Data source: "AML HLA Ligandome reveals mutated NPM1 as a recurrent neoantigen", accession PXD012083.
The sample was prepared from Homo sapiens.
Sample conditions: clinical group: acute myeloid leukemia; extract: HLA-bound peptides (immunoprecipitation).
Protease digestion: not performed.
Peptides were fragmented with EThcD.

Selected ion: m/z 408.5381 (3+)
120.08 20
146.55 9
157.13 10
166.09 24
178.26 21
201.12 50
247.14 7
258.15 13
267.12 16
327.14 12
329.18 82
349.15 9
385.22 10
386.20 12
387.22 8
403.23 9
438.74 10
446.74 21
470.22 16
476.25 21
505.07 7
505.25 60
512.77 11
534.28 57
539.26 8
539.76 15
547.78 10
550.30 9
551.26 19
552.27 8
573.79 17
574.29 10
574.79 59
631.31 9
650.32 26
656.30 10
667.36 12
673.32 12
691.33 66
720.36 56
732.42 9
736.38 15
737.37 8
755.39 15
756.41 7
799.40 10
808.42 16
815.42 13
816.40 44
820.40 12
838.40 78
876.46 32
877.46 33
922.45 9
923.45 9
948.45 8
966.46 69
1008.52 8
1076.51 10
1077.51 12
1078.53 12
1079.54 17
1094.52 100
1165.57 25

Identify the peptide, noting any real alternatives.
EAMRWFQQK
Certainty: confident
Not ruled out: -

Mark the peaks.
120.08 -> immonium F; 258.15 -> y_2-NH3; 349.15 -> c_3; 385.22 -> y_3-H2O; 386.20 -> y_3-NH3; 387.22 -> z_3; 403.23 -> y_3; 438.74 -> z_6 2+; 446.74 -> y_6 2+; 470.22 -> b_4-H2O; 505.25 -> c_4; 534.28 -> z_4; 539.26 -> y_8-NH3 2+; 547.78 -> y_8 2+; 550.30 -> y_4; 656.30 -> b_5-H2O; 691.33 -> c_5; 720.36 -> z_5; 736.38 -> y_5; 838.40 -> c_6; 876.46 -> z_6; 877.46 -> z_6 iso1; 966.46 -> c_7; 1078.53 -> z_8; 1094.52 -> c_8

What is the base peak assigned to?
mz=1094.52; ion=c_8; description=the first 8 residues (EAMRWFQQ), charge 1+